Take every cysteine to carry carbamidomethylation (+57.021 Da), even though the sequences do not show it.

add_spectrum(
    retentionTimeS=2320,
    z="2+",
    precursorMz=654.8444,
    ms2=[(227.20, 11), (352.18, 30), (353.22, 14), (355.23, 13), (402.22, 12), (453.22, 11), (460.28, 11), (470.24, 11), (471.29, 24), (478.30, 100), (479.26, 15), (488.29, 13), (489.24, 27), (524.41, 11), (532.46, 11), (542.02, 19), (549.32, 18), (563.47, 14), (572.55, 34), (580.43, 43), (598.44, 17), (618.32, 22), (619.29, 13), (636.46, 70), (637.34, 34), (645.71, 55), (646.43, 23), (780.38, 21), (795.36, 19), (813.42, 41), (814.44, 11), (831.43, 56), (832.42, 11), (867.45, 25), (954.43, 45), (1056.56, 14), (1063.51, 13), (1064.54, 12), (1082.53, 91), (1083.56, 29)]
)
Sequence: ILGASSGSSAPKSF
Confidence in the match: firm, 99%
Could also be: n/a
Mods: none | Molecular formula: C57H93N15O20 | Calculated monoisotopic mass: 1307.6721 Da | Bond coverage: 10 of 13 | From protein: FRAS1-related extracellular matrix protein 2 (FREM2, Q5SZK8) | Organism: Homo sapiens | Precursor neutral mass: 1307.674 Da | Specificity: one end was not made by the enzyme
Fragment assignments: 227.20 [b2], 355.23 [b4], 460.28 [y4-H2O], 478.30 [y4], 479.26 [y4 isotope], 542.02 [y12(2+)], 549.32 [y5], 572.55 [b13(2+)], 598.44 [y13(2+)], 618.32 [y6-H2O], 636.46 [y6], 637.34 [y6 isotope], 645.71 [p-H2O(2+)], 780.38 [y8], 813.42 [b10-H2O], 814.44 [b10-H2O isotope], 831.43 [b10], 832.42 [b10 isotope], 867.45 [y9], 954.43 [y10], 1056.56 [b12], 1082.53 [y12], 1083.56 [y12 isotope]

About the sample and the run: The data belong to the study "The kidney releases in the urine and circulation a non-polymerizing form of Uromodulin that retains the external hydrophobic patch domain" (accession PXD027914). Taxon: Homo sapiens. Sample conditions: method: Orbitrap Fusion Lumos, chymotrypsin digest, CID. Cleaved with chymotrypsin. Fragmentation method: CID. MS2 resolution: low (0.5 m/z tolerance).